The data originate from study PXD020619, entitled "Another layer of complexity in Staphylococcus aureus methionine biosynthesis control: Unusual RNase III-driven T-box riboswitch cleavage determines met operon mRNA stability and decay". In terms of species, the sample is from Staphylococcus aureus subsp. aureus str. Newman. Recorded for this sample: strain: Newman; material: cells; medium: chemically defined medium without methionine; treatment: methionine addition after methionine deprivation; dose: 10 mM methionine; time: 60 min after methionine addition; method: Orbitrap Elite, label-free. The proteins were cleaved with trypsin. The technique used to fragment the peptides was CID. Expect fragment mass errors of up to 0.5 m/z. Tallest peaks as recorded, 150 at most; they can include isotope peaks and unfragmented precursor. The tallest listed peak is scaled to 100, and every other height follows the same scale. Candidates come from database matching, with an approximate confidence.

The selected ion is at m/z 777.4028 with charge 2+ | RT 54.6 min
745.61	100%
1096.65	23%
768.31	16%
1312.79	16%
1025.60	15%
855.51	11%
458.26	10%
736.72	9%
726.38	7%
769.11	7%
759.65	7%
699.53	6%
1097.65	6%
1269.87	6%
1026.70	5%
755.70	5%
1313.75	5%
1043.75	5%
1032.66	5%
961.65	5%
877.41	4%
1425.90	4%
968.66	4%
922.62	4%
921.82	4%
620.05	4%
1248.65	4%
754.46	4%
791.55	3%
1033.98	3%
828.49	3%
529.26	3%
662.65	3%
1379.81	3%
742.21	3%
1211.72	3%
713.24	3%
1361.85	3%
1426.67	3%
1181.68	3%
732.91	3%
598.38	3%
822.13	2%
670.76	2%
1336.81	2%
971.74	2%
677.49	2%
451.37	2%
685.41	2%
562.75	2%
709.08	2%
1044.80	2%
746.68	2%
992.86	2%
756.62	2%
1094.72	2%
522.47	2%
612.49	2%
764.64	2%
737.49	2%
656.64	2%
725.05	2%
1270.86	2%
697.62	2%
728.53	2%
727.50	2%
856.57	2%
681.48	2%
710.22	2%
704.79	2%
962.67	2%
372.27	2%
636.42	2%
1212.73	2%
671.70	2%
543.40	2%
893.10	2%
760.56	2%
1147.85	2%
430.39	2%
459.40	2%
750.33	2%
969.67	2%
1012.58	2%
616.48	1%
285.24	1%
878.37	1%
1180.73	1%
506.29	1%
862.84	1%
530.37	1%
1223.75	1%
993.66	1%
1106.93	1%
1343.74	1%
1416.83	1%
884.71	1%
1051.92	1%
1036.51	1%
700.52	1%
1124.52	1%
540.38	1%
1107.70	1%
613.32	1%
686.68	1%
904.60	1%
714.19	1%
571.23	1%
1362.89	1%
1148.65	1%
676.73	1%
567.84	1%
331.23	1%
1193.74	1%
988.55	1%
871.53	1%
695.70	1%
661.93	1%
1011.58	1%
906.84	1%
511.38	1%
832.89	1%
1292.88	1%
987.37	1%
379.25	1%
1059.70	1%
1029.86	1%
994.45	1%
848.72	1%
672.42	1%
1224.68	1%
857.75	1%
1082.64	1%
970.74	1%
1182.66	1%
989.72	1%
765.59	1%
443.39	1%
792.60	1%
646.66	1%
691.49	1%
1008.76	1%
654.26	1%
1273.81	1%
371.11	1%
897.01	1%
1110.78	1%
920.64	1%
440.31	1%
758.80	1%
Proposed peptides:
#1 KITDAGIEQM(+15.99)YIR: confident
Calculated mass: 1552.7919 Da; Backbone bonds with an ion: 11 of 12; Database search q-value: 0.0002; Neutral mass: 1552.791 Da; Stretches of unproven order: Y11-I12
Fragment ions:
y_9: 1096.65
p-H2O(2+): 768.31
y_11: 1312.79
y_8: 1025.60
y_6: 855.51
b_4: 458.26
y_5: 726.38
b_7: 699.53
y_9 iso1: 1097.65
y_8 iso1: 1026.70
y_11 iso1: 1313.75
y_12: 1425.90
y_7: 968.66
b_11-H2O: 1248.65
b_8: 828.49
b_5: 529.26
b_12: 1379.81
y_10: 1211.72
b_12-H2O: 1361.85
y_4: 598.38
y_3: 451.37
y_5 iso1: 727.50
y_6 iso1: 856.57
y_10 iso1: 1212.73
b_4 iso1: 459.40
y_7 iso1: 969.67
b_5 iso1: 530.37
b_7 iso1: 700.52
b_12-H2O iso1: 1362.89